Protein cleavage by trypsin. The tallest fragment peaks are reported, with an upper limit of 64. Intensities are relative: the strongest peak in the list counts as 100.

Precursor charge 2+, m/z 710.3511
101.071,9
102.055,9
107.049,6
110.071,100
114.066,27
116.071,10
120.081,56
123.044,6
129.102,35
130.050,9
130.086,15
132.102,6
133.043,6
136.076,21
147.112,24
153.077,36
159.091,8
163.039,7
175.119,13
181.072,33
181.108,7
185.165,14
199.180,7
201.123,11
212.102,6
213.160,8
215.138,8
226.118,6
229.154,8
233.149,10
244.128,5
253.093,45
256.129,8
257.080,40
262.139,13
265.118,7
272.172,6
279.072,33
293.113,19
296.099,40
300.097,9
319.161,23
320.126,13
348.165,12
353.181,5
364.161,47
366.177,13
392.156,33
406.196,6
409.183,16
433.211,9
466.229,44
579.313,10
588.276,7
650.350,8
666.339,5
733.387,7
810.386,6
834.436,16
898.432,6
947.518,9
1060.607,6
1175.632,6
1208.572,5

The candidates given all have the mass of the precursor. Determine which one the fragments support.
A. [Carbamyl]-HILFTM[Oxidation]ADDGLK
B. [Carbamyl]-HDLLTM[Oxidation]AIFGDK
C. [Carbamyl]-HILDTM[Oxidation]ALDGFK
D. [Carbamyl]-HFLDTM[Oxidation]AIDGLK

B.

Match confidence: 85%
Annotated peaks:
147.112 y1 +K
262.139 y2 +D
319.161 y3 +G
466.229 y4 +F
579.313 y5 +I
650.350 y6 +A
898.432 y8 +TM[Oxidation]
181.072 b1 +[Carbamyl]-H
296.099 b2 +D
409.183 b3 +L
129.102 y1-18
130.086 y1-17
244.128 y2-18
733.387 y7-64
834.436 y8-64
947.518 y9-64
1060.607 y10-64
1175.632 y11-64
153.077 a1
215.138 LT internal
320.126 TM[Oxidation]A internal
433.211 LTM[Oxidation]A internal
110.071 immonium H
120.081 immonium F